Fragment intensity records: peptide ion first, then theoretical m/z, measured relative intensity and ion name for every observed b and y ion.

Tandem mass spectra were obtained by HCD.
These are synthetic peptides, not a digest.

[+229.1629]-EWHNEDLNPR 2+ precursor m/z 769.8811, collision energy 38
175.119 999 y1
272.172 230 y2
359.213 430 b1
386.215 50 y3
463.222 100 b5^2
499.299 709 y4
520.735 370 b6^2
545.292 180 b2
577.277 50 b7^2
614.326 150 y5
634.299 50 b8^2
682.351 140 b3
743.368 250 y6
857.411 130 y7
925.437 50 b5
994.470 130 y8
1040.464 200 b6
1180.549 140 y9
1267.590 50 b8

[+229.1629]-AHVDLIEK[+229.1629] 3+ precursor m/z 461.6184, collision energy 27
219.637 40 b2^2
269.171 30 b3^2
301.207 10 b1
309.705 40 y3^2
326.684 999 b4^2
366.247 10 y4^2
376.276 230 y1
383.226 669 b5^2
438.266 200 b2
439.768 80 b6^2
504.290 50 b7^2
505.318 749 y2
537.335 30 b3
618.402 220 y3
652.362 140 b4
731.486 70 y4
765.446 110 b5
846.513 50 y5

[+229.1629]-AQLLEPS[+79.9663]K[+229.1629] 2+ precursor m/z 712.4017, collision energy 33
301.207 220 b1
376.276 250 y1
429.266 370 b2
542.350 999 b3
640.327 30 y3
655.434 360 b4
784.477 669 b5
881.529 30 b6

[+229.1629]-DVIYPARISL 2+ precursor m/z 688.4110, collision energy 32
219.134 100 y2
345.197 549 b1
444.266 410 b2
522.806 480 b7^2
557.350 609 b3
579.348 100 b8^2
622.864 150 b9^2
656.409 370 y6
720.413 999 b4
819.472 420 y7
888.503 120 b6
932.556 370 y8
1031.625 500 y9

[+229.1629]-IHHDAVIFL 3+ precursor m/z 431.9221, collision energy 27
132.102 260 y1
279.170 140 y2
309.190 30 b3^2
366.703 290 b4^2
402.222 759 b5^2
451.756 999 b6^2
480.313 60 b2
508.298 200 b7^2
617.372 10 b3
803.436 10 b5
902.505 30 b6

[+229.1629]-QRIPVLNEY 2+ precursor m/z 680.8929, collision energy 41
182.081 447 y1
311.124 53 y2
358.229 315 b1
362.737 631 b4^2
412.271 841 b5^2
425.167 53 y3
468.813 605 b6^2
514.330 736 b2
525.835 999 b7^2
538.251 26 y4
590.356 237 b8^2
627.414 237 b3
724.467 158 b4
734.372 158 y6
823.535 657 b5
936.619 315 b6
1003.557 105 y8
1050.662 315 b7
1179.705 53 b8

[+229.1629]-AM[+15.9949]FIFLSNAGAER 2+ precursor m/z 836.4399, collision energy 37
175.119 999 y1
301.207 779 b1
304.162 60 y2
375.199 40 y3
432.220 130 y4
448.243 150 b2
595.311 160 b3
617.300 140 y6
704.332 230 y7
708.395 230 b4
817.416 320 y8
855.464 210 b5
964.485 569 y9
968.548 70 b6
1055.580 80 b7
1077.569 370 y10
1224.637 390 y11

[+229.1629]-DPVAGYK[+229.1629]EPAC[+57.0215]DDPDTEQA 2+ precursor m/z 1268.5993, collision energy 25
345.197 370 b1
541.318 40 b3
612.355 90 b4
660.284 310 y6
669.377 30 b5
743.919 30 b10^2
775.310 60 y7
823.934 20 b11^2
832.440 40 b6
881.448 290 b12^2
938.961 999 b13^2
987.488 30 b14^2
1045.001 360 b15^2
1095.525 70 b16^2
1096.504 60 y18^2
1160.046 210 b17^2
1189.698 50 b7
1218.458 120 y11
1224.075 250 b18^2
1318.741 130 b8
1761.888 30 b12
1876.915 40 b13

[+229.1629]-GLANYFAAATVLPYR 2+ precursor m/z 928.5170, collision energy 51
175.119 400 y1
287.192 949 b1
338.182 50 y2
400.276 519 b2
435.235 180 y3
471.313 380 b3
548.319 50 y4
585.356 999 b4
647.388 10 y5
748.419 569 b5
819.472 10 y7
895.488 120 b6
961.547 20 y9
966.525 90 b7
1037.562 30 b8
1108.615 20 y10

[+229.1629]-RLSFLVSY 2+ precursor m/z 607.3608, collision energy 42
182.081 779 y1
269.113 490 y2
367.232 629 b4^2
386.271 160 b1
423.774 789 b5^2
473.308 200 b6^2
499.355 40 b2
516.824 50 b7^2
586.387 180 b3
733.456 999 b4
846.540 879 b5
945.608 70 b6
1032.640 30 b7

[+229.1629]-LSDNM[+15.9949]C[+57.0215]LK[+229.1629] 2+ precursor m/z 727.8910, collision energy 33
343.254 599 b1
376.276 659 y1
430.286 230 b2
489.360 220 y2
545.313 999 b3
649.390 200 y3
659.356 160 b4
806.392 40 b5
910.469 160 y5
966.422 50 b6
1025.496 40 y6
1079.506 50 b7
1112.528 110 y7